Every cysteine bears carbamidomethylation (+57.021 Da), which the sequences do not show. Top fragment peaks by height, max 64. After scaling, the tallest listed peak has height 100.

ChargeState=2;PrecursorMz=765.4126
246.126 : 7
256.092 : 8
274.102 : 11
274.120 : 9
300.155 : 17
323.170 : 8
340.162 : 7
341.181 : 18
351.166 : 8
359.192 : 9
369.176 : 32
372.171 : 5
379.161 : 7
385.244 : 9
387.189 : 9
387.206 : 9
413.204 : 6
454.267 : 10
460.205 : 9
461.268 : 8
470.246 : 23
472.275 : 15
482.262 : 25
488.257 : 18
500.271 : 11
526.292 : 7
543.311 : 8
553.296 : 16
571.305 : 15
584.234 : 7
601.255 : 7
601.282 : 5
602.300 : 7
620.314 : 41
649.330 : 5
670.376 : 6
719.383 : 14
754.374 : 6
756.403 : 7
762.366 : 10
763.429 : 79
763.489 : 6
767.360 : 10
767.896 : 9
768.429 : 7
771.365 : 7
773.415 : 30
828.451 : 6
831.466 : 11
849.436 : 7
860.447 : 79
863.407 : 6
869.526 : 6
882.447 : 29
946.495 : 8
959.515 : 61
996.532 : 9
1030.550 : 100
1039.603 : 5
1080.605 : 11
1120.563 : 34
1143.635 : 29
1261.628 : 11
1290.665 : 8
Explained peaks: {"y7": 773.415, "y7++": 387.206, "y8 +S": 860.447, "y9 +V": 959.515, "y10 +A": 1030.550, "y11 +L": 1143.635, "b3 +EGS": 274.102, "b4 +L": 387.189, "b5 +L": 500.271, "b6 +A": 571.305, "b7 +V": 670.376, "b3-H2O": 256.092, "b4-H2O": 369.176, "b5-H2O": 482.262, "b6-H2O": 553.296, "a4": 359.192, "a5": 472.275, "a6": 543.311, "precursor-H2O++": 756.403, "int. SLLA": 385.244}
Candidates, best first:
1) EGSLLAVSGNENVIK (good, 90%)
Modifications: none
Molecular formula: C65H112N18O24
Error: +0.6 ppm
Intensity explained: 48%
Stretches of unproven order: E1-S3, G9-K15

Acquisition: Organism(s): Arabidopsis thaliana. Conditions of this sample: extract: IgG bead affinity purification, in-gel tryptic digest. Cleavage enzyme: trypsin. Acquisition was done on maXis.